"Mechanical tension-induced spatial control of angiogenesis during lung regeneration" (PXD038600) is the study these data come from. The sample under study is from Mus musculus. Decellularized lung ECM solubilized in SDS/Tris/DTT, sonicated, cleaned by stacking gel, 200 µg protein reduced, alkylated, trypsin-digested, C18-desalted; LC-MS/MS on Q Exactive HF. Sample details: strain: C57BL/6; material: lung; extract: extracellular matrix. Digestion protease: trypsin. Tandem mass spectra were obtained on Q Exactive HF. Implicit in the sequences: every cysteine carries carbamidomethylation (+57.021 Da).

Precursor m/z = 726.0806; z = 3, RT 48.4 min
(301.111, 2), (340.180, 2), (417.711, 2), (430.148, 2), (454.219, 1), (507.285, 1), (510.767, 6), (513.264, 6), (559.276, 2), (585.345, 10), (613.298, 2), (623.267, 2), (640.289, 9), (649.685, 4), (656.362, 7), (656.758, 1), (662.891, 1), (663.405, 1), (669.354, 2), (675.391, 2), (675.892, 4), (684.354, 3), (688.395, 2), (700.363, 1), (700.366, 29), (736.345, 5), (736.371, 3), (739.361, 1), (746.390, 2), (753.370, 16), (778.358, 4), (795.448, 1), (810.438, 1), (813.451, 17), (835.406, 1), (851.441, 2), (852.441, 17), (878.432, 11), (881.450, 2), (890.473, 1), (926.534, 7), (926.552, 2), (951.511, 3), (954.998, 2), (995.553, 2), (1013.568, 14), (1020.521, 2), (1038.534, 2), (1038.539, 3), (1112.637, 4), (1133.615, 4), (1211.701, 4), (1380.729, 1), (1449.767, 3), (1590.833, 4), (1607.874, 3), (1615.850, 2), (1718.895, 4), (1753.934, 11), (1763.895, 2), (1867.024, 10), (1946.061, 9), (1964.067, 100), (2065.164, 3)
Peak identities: 301.111: internal ENG, 507.285: y10²⁺, 585.345: y6, 640.289: internal PLENGE, 662.891: y13²⁺, 700.366: y7, 813.451: y8, 835.406: b8-NH3, 852.441: b8, 926.534: y9, 995.553: y10-H2O, 1013.568: y10, 1112.637: y11, 1211.701: y12, 1607.874: y16-NH3, 1753.934: y17, 1867.024: y18, 1946.061: y19-H2O, 1964.067: y19
Leading candidate: IVPLENGEIVVSLIN(deam)GRPGAK [almost certain, 98%]
Mods: deamidation on N15
Calculated mass: 2175.2263 Da
Intensity explained: 65%
Cleavages seen: 11 of 20
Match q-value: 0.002
Organism: Mus musculus
Neutral mass: 2175.220 Da